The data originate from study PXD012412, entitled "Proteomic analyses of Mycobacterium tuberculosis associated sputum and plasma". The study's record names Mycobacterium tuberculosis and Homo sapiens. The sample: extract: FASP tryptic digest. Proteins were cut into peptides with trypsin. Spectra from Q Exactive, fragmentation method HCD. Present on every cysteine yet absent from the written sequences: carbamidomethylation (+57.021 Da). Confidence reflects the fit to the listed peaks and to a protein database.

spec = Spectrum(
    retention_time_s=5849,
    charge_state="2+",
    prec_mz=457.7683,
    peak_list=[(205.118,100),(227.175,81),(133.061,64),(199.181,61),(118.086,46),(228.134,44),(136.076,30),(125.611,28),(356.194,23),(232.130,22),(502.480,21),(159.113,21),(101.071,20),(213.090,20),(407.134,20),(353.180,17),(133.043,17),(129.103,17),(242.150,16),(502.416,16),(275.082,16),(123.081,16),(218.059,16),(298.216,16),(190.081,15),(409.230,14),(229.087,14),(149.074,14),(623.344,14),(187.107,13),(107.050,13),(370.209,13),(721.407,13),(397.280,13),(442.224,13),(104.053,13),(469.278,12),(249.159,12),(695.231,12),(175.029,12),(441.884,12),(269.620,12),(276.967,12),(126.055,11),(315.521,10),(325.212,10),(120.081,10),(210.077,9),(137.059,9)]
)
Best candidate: VQQLQISV
Confidence: confident
Alternative assignments: none in contention
Share of listed intensity explained: 26%
Backbone bonds with an ion: 5 of 7
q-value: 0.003
Source protein: Keratin, type II cytoskeletal 4 (KRT4, P19013)
Residues: 334-341
Order not fixed by the main ion series: V1-Q2, Q5-I6
Explained peaks: 205.12 y2 | 118.09 y1 | 228.13 b2 | 356.19 b3 | 101.07 imm. Q | 187.11 y2-18 | 370.21 internal QQL | 469.28 b4